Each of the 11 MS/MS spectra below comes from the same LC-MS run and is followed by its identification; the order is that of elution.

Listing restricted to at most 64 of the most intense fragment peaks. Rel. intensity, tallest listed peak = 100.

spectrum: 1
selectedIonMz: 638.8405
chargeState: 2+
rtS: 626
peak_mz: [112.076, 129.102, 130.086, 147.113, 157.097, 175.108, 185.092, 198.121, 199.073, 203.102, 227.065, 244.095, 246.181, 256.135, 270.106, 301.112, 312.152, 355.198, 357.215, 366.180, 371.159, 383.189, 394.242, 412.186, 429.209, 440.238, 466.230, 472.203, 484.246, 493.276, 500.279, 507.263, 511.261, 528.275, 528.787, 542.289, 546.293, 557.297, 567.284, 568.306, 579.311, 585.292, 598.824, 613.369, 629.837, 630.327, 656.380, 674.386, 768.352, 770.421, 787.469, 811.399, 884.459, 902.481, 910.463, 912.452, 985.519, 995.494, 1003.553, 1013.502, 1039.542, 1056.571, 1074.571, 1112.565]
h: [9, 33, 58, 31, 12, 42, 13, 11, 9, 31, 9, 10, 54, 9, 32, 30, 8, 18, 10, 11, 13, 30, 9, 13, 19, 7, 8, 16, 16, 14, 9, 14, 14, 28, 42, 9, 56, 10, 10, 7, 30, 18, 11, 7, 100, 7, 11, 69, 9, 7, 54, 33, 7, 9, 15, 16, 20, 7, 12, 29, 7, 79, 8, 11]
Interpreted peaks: y1-H2O (129.10), y1-NH3 (130.09), y1 (147.11), a2 (175.11), b2-H2O (185.09), b2 (203.10), internal NE (244.10), y2 (246.18), internal GNE (301.11), y3-H2O (357.22), y7++ (394.24), internal KGNE (429.21), b5-H2O (472.20), y9-H2O++ (493.28), y5-H2O (528.28), y10-H2O++ (528.79), y5 (546.29), y11-H2O++ (579.31), b6-H2O (585.29), prec-H2O++ (629.84), prec-NH3++ (630.33), y6-H2O (656.38), y6 (674.39), y7 (787.47), b9-H2O (884.46), y8 (902.48), y9-H2O (985.52), y9 (1003.55), b10-H2O (1013.50), y10-H2O (1056.57), y10 (1074.57), b11-H2O (1112.57)
Leading candidate: TTATDIKGNEVK, almost certain

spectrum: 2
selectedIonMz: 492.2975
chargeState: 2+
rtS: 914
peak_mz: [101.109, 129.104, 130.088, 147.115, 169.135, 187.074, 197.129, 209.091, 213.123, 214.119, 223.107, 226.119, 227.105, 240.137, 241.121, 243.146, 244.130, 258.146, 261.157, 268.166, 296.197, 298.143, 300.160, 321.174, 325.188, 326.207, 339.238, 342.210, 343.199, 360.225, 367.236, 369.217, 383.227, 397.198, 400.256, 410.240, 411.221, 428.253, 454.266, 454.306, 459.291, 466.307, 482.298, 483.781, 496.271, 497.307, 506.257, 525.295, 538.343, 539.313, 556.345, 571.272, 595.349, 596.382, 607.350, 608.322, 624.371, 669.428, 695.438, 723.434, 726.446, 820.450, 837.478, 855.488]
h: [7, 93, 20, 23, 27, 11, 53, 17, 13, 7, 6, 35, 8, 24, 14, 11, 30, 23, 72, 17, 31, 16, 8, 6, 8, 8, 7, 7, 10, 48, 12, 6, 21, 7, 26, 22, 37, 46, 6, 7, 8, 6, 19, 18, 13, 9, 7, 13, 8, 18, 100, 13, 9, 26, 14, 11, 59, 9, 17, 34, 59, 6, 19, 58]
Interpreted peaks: a1 (101.11), y1-H2O (129.10), y1-NH3 (130.09), y1 (147.12), internal PV-CO (169.14), internal PV (197.13), internal VN (214.12), b2-H2O (240.14), b2-NH3 (241.12), y2-H2O (243.15), y2-NH3 (244.13), b2 (258.15), y2 (261.16), internal GLP (268.17), internal PVV (296.20), b3-NH3 (298.14), y3-H2O (342.21), y3-NH3 (343.20), y3 (360.23), internal GLPV (367.24), a4 (400.26), b4-H2O (410.24), b4-NH3 (411.22), b4 (428.25), y4 (459.29), prec-NH3++ (483.78), a5 (497.31), b5 (525.30), y5-NH3 (539.31), y5 (556.35), b6-NH3 (607.35), b6 (624.37), y6 (669.43), b7 (723.43), y7 (726.45), b8-NH3 (820.45), b8 (837.48), y8 (855.49)
Leading candidate: KEGLPVVNK, almost certain

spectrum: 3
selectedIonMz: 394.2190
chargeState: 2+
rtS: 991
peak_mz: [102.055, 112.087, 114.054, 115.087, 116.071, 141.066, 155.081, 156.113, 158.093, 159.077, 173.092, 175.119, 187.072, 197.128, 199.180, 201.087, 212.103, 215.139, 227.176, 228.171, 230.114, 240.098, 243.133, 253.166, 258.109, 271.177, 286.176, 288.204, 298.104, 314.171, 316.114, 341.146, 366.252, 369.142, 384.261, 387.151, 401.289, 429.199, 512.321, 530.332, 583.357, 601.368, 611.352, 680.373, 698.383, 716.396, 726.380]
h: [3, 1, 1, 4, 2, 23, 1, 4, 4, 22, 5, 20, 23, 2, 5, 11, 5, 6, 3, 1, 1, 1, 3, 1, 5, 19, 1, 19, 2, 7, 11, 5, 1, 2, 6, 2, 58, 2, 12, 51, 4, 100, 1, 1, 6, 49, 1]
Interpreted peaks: immonium E (102.06), immonium R-NH3 (112.09), y1-NH3 (158.09), a2 (159.08), internal AE-CO (173.09), y1 (175.12), b2 (187.07), internal IL-CO (199.18), internal AE (201.09), internal EI-CO (215.14), internal IL (227.18), a3 (230.11), b3-H2O (240.10), internal EI (243.13), b3 (258.11), y2-NH3 (271.18), y2 (288.20), internal DAE-H2O (298.10), internal AEI (314.17), internal DAE (316.11), b4-H2O (369.14), y3-NH3 (384.26), b4 (387.15), y3 (401.29), internal DAEI (429.20), y4-H2O (512.32), y4 (530.33), y5-H2O (583.36), y5 (601.37), y6-H2O (698.38), y6 (716.40)
Leading candidate: ADAEILR, almost certain

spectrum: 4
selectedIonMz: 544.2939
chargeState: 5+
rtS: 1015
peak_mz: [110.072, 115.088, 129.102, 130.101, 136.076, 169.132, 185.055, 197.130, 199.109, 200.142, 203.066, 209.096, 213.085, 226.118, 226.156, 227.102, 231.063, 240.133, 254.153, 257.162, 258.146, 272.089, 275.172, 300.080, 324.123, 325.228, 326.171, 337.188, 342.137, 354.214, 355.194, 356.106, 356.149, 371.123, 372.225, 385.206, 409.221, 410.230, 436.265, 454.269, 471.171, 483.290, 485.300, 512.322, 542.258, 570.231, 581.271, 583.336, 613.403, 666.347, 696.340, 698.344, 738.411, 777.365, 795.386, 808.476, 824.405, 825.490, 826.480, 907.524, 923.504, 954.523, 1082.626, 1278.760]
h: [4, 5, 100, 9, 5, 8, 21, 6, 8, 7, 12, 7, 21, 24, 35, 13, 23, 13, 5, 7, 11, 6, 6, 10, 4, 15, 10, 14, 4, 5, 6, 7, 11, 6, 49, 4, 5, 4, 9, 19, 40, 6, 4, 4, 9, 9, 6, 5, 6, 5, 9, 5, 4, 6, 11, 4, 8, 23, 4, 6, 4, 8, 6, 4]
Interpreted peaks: y1-H2O (129.10), a2 (203.07), b2 (231.06), y2-H2O (257.16), y2-NH3 (258.15), y2 (275.17), b3-H2O (300.08), internal VKP (325.23), internal PDI (326.17), y3-H2O (354.21), y3-NH3 (355.19), internal PEE (356.15), b4-H2O (371.12), y3 (372.23), internal PVKE (454.27), internal PEED (471.17), y4-NH3 (483.29), y5 (613.40), internal PVKEPD (666.35), internal PEEDVK (698.34), y7 (825.49), y8 (954.52), y9 (1082.63), y11 (1278.76)
Leading candidate: DDSAKPKPEEDVKPVKEPDIKPQK, highly likely

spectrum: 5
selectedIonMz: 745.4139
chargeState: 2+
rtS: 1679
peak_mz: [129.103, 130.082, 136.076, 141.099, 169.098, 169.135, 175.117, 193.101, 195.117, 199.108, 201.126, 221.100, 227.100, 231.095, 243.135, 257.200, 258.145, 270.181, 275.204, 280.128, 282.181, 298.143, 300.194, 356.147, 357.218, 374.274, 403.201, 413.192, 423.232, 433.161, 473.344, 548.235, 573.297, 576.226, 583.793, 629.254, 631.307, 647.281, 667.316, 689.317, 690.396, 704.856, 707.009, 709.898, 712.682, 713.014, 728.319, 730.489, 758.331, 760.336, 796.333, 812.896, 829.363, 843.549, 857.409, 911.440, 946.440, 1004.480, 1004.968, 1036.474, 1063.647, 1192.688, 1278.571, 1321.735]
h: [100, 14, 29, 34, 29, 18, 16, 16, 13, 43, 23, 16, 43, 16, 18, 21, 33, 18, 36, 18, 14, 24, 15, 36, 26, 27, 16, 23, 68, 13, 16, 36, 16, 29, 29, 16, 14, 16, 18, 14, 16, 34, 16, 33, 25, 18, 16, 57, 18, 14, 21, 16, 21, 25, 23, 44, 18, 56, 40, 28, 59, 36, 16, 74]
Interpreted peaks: y1-H2O (129.10), immonium Y (136.08), b2 (169.10), internal SVA (258.15), internal VAV (270.18), y2 (275.20), b3-H2O (280.13), internal LSV-H2O (282.18), b3 (298.14), internal LSV (300.19), internal PEE (356.15), y3 (374.27), y4 (473.34), internal PEEGY (576.23), b6-H2O (629.25), internal PEEGYL (689.32), y13++ (709.90), y7 (730.49), b7 (760.34), b8-H2O (829.36), b9 (946.44), y10 (1063.65), y11 (1192.69), y12 (1321.74)
Leading candidate: APEEGYLSVAVVKK, almost certain

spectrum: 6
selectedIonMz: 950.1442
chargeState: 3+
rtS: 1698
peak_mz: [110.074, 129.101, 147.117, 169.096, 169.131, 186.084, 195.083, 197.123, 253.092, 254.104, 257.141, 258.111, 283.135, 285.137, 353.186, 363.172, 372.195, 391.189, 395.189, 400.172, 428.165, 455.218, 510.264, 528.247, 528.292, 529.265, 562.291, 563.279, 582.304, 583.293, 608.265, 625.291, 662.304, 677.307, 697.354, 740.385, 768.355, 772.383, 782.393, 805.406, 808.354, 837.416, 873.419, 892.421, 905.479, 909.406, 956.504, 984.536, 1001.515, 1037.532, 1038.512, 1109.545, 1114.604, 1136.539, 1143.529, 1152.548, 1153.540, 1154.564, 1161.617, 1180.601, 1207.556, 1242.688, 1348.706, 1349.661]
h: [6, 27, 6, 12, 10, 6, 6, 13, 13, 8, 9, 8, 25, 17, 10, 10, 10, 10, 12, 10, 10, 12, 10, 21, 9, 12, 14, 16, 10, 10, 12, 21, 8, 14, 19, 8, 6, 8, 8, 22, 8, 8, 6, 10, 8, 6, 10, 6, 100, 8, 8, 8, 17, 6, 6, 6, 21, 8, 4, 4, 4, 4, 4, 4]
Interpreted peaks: immonium H (110.07), y1-H2O (129.10), a3 (353.19), b3-H2O (363.17), b9-H2O++ (510.26), b4 (528.25), y5 (562.29), b11++ (625.29), y6 (677.31), internal PVKDQE (697.35), y7 (805.41), b8-NH3 (892.42), y9 (1001.52), b9 (1037.53), y10 (1114.60), b10 (1152.55), y11 (1242.69)
Leading candidate: KDHFPANVQDPVEEQIPVKDQEASK, highly likely

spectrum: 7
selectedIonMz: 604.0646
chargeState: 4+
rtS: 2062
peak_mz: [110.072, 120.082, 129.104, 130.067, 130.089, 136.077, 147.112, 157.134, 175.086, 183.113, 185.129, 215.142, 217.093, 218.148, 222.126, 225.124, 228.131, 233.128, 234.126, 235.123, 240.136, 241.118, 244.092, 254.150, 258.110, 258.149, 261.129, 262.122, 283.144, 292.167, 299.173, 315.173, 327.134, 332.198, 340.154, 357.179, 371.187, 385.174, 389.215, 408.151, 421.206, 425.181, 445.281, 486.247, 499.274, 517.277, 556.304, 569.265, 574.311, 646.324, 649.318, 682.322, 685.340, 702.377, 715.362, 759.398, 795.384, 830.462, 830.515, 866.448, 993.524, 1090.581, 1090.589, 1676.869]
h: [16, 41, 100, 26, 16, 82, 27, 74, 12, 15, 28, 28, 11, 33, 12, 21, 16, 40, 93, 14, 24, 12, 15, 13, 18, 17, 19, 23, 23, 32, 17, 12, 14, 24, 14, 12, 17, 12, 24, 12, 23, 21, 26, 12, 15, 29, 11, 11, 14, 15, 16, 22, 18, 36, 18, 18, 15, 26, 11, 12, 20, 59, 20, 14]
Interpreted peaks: immonium F (120.08), y1-H2O (129.10), immonium Y (136.08), y1 (147.11), a2 (157.13), b2 (185.13), y2 (218.15), b3 (299.17), y3 (332.20), internal IDQ (357.18), internal PYK (389.22), internal YKE (421.21), internal NFY (425.18), y4 (445.28), internal PYKQ (517.28), y5-H2O (556.30), y5 (574.31), internal PYKQE (646.32), y6-NH3 (685.34), y6 (702.38), y7 (830.46), b7 (866.45), y8 (993.52), y9 (1090.59), y14 (1676.87)
Leading candidate: AINFYKEIDQTPYKQEINAK, almost certain

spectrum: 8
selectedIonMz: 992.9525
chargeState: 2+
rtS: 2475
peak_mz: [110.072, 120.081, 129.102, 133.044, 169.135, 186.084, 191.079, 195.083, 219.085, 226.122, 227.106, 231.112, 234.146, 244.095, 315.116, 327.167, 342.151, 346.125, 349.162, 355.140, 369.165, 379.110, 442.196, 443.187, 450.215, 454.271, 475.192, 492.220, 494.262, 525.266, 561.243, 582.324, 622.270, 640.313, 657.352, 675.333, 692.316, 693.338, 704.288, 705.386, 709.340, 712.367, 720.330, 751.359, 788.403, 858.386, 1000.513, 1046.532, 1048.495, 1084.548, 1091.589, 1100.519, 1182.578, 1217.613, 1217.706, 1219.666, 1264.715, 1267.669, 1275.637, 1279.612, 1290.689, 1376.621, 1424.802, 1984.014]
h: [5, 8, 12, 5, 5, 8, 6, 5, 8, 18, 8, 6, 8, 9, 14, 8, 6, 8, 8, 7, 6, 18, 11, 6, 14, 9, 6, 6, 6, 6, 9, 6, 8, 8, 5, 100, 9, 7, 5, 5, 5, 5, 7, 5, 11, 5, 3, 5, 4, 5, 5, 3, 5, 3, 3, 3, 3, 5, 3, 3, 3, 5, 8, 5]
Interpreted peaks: immonium F (120.08), y1-H2O (129.10), immonium C(cam) (133.04), y2 (234.15), internal PQT (327.17), b3 (379.11), y4 (450.22), y5-NH3 (561.24), y6 (675.33), y7 (788.40)
Leading candidate: M[Oxidation]AC[Carbamidomethyl]VDQFTDLIPQTDSK, highly likely

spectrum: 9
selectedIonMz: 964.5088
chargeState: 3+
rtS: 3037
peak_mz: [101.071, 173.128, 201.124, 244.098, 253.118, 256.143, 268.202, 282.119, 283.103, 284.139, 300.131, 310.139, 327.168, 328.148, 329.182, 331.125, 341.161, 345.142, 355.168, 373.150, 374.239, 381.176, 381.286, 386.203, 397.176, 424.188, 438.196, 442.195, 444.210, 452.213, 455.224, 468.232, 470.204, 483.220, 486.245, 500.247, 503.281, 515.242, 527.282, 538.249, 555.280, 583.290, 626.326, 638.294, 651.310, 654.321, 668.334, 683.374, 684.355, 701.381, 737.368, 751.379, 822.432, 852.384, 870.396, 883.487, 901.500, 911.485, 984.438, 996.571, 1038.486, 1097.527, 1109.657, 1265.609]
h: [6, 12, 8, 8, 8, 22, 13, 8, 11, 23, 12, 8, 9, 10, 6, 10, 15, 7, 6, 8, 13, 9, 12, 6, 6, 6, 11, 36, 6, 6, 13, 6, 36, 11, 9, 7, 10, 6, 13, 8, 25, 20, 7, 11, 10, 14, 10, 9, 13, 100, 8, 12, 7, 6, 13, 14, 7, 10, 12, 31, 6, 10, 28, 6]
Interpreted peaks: immonium Q (101.07), a2 (173.13), b2 (201.12), internal QGN (300.13), internal PTE-H2O (310.14), internal PTE (328.15), b3 (329.18), internal TDN (331.13), internal PWG (341.16), internal TEN (345.14), internal WGE (373.15), y3 (374.24), b4 (386.20), internal PTEN (442.20), internal TDNI (444.21), internal PWGE (470.20), b5-NH3 (483.22), b5 (500.25), y4 (503.28), internal PTENL (555.28), internal PWGEL (583.29), internal PAPWGE (638.29), b7-NH3 (651.31), internal PWGELA (654.32), b7 (668.33), y6-H2O (683.37), y6-NH3 (684.36), y6 (701.38), y8-H2O (883.49), y8 (901.50), y9-H2O (996.57), y10-H2O (1109.66)
Leading candidate: SLQGNPAPWGELATDNIILTVPTENLK, highly likely

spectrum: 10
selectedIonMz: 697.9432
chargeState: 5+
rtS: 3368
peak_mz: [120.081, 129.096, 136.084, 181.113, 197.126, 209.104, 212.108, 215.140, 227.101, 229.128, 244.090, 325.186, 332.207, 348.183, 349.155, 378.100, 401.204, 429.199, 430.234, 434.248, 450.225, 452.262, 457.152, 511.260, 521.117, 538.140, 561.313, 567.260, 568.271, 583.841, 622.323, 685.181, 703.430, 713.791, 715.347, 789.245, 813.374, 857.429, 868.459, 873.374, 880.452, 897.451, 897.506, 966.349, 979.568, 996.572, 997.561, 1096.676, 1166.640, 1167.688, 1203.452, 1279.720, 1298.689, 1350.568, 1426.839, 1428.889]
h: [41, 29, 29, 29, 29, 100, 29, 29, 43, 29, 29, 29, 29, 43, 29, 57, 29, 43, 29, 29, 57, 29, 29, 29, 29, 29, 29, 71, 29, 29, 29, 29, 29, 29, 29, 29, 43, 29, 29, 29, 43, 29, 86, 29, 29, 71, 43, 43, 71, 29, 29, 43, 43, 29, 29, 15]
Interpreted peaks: immonium F (120.08), a2 (181.11), b2 (209.10), b4-H2O (349.16), internal DDM[Oxidation] (378.10), internal LADE (429.20), y4 (452.26), b6 (567.26), y11++ (583.84), b8 (813.37), y8-NH3 (880.45), y8 (897.51), y9 (996.57), b11 (1203.45), y13 (1426.84)
Leading candidate: HATGEAVFC[Carbamidomethyl]DDM[Oxidation]PALADELFLAVVTSTRPHAK, highly likely

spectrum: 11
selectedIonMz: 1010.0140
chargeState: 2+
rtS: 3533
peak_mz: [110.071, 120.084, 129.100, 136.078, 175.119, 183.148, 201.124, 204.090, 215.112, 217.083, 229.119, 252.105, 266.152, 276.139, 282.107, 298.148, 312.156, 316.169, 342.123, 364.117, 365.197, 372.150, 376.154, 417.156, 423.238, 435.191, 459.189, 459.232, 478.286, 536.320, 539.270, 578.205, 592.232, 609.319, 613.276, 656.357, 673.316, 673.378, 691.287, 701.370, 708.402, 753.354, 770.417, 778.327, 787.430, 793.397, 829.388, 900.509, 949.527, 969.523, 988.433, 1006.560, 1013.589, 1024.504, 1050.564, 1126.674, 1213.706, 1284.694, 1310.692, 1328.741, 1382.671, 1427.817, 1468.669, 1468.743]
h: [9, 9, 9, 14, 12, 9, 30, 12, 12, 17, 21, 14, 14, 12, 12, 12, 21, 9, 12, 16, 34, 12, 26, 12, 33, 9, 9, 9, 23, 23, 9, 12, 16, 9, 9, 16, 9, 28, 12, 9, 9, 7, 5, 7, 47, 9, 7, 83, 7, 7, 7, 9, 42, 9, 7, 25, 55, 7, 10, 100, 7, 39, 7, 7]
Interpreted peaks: immonium H (110.07), y1 (175.12), a2 (201.12), internal TD (217.08), b2 (229.12), b3-CH4SO (312.16), internal M[Oxidation]TD (364.12), b3 (376.15), y3 (423.24), b4-H2O (459.19), y4 (536.32), b5 (592.23), y5-NH3 (656.36), y5 (673.38), y6 (787.43), y7 (900.51), b9-H2O (988.43), y8 (1013.59), y9 (1126.67), y10 (1213.71), y11 (1328.74), y12 (1427.82)
Leading candidate: DLM[Oxidation]TDVDSLILNHITFR, almost certain

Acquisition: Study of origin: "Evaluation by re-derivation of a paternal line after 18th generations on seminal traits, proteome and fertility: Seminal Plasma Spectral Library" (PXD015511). The specimen is from Oryctolagus cuniculus. Recorded for this sample: strain: paternal line R; material: seminal plasma; extract: 1D SDS-PAGE gel slices, in-gel trypsin digest. Protease used: trypsin. Instrument of acquisition: TripleTOF 5600.